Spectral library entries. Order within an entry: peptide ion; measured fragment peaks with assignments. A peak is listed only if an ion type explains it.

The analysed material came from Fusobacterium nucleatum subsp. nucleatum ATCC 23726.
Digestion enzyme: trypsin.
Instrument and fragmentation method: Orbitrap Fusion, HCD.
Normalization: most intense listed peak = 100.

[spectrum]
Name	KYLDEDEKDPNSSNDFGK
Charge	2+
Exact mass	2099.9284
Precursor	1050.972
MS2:
> 204.135 20 [y2+];
> 212.104 7 [int(PN)];
> 245.078 8 [int(DE)];
> 274.156 7 [b2-H2O+];
> 275.139 8 [b2-NH3+];
> 292.166 8 [b2+];
> 351.204 35 [y3+];
> 387.240 15 [b3-H2O+];
> 405.251 15 [b3+];
> 466.231 13 [y4+];
> 520.277 19 [b4+];
> 580.274 10 [y5+];
> 615.238 19 [int(PNSSND)];
> 649.320 8 [b5+];
> 667.306 14 [y6+];
> 754.338 17 [y7+];
> 764.347 16 [b6+];
> 875.876 7 [b15++];
> 893.391 12 [b7+];
> 947.426 8 [y9-H2O+];
> 948.412 13 [y9-NH3+];
> 965.434 100 [y9+];
> 986.924 8 [y17++];
> 1021.490 11 [b8+];
> 1042.468 8 [precursor-NH3++];
> 1080.460 21 [y10+];
> 1118.501 21 [b9-H2O+];
> 1136.512 30 [b9+];
> 1337.601 9 [y12+];
> 1581.668 8 [y14+]
How sure: secure